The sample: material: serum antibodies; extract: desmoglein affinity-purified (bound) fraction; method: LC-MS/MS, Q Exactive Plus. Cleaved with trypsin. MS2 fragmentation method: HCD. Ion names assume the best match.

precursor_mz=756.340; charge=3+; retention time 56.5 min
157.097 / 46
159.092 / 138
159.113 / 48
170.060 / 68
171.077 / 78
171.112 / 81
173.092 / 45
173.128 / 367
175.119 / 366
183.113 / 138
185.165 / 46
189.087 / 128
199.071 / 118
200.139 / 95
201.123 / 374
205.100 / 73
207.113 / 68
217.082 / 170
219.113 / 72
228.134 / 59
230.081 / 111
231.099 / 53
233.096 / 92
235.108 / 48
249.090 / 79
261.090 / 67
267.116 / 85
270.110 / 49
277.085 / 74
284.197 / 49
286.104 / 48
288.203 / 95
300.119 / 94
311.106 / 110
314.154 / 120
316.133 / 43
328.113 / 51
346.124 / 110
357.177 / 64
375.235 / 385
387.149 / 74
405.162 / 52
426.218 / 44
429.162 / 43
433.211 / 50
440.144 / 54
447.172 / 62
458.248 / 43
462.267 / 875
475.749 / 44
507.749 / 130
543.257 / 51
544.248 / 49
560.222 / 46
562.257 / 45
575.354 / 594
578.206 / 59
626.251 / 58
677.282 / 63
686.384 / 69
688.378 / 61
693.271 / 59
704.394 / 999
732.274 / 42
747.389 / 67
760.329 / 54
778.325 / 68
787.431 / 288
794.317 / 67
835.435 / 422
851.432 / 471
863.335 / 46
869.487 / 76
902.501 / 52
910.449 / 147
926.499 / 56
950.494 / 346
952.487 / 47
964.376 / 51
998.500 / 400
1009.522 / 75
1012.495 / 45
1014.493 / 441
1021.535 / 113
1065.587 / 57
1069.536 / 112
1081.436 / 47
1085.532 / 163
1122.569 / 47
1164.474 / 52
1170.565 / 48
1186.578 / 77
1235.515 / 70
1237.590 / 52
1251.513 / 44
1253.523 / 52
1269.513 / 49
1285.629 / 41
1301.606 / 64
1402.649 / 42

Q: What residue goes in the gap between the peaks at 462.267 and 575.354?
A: The peaks are 113.087 apart, matching leucine or isoleucine (L/I) with residue mass 113.084.

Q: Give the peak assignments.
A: 171.077 internal-TS-H2O | 173.092 internal-TA | 173.128 a2 | 175.119 y1 | 183.113 b2-H2O | 189.087 internal-TS | 199.071 internal-DT-H2O | 201.123 b2 | 205.100 internal-TM-CO | 207.113 internal-AY-CO | 217.082 internal-DT | 231.099 internal-TE | 233.096 internal-TM | 235.108 internal-AY | 249.090 internal-M[Oxidation]E-CO | 277.085 internal-M[Oxidation]E | 288.203 y2 | 311.106 internal-YM[Oxidation] | 314.154 b3-H2O | 328.113 internal-TED-H2O | 346.124 internal-TED | 375.235 y3 | 405.162 internal-DTST | 426.218 y7++ | 433.211 b4 | 447.172 internal-TEDT | 462.267 y4 | 475.749 y8-CH4SO++ | 507.749 y8++ | 544.248 b5-H2O | 562.257 b5 | 575.354 y5 | 677.282 b6 | 686.384 y6-H2O | 704.394 y6 | 778.325 b7 | 787.431 y7-CH4SO | 851.432 y7 | 950.494 y8-CH4SO | 1014.493 y8 | 1021.535 y9-CH4SO | 1081.436 b10 | 1085.532 y9 | 1164.474 b11-H2O | 1186.578 y10 | 1235.515 b12-H2O | 1253.523 b12 | 1301.606 y11 | 1402.649 y12

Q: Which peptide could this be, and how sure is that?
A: VTMTEDTSTDTAYM[Oxidation]ELSSLR 0.99

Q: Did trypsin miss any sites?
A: No site was missed.

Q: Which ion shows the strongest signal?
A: At m/z 704.394: y6, corresponding to the last 6 residues (ELSSLR), charge 1+.